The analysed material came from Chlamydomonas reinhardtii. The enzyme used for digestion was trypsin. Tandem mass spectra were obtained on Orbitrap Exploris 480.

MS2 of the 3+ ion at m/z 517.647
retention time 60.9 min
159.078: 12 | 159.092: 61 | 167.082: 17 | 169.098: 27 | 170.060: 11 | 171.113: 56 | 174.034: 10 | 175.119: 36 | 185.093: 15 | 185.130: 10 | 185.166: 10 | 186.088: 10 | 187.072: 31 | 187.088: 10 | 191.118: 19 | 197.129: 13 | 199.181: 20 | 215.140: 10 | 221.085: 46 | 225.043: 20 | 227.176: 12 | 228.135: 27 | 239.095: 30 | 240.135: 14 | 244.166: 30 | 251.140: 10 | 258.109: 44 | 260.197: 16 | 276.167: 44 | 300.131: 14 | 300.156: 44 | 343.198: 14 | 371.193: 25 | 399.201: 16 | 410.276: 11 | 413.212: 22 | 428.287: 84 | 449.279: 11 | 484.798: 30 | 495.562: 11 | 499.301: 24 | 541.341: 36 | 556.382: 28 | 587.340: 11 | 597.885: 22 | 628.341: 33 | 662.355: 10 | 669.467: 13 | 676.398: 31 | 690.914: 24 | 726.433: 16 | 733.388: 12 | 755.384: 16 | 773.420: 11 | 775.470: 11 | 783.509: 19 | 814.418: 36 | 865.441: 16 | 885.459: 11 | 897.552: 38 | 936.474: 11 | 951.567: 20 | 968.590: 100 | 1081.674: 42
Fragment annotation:
  260.197 y2
  428.287 y4
  556.382 y5
  669.467 y6
  783.509 y7
  897.552 y8
  449.279 y8++
  968.590 y9
  484.798 y9++
  1081.674 y10
  541.341 y10++
  597.885 y11++
  690.914 y13++
  726.433 y14++
  171.113 b2
  228.135 b3
  410.276 y4-H2O
  951.567 y9-NH3
  865.441 b9-NH3
  258.109 int AGE
  300.131 int ANN
  300.156 int GEI
  371.193 int AGEI
  413.212 int IANN
Sequence: VAGEIIANNIKPALK, probability 99%
PTMs: none
Elemental formula: C70H123N19O20
Monoisotopic mass: 1549.9192 Da
Explained intensity: 49%
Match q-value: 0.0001
Species: Chlamydomonas reinhardtii
Observed mass: 1549.919 Da